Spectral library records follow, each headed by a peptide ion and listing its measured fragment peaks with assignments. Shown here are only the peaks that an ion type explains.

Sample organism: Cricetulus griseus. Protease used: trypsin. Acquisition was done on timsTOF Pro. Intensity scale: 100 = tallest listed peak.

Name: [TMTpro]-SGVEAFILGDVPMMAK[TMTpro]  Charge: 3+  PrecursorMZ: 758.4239
  mz: 120.082 | y: 100.0 | id: immonium F
  mz: 449.267 | y: 7.5 | id: b2
  mz: 451.318 | y: 13.2 | id: y1
  mz: 520.342 | y: 4.1 | id: a3
  mz: 522.356 | y: 15.4 | id: y2
  mz: 548.333 | y: 12.3 | id: b3
  mz: 653.394 | y: 26.3 | id: y3
  mz: 677.374 | y: 47.9 | id: b4
  mz: 748.413 | y: 72.0 | id: b5
  mz: 784.435 | y: 16.3 | id: y4
  mz: 877.468 | y: 2.9 | id: b6-18
  mz: 881.489 | y: 65.0 | id: y5
  mz: 895.482 | y: 72.2 | id: b6
  mz: 1008.573 | y: 24.9 | id: b7
Confidence: firm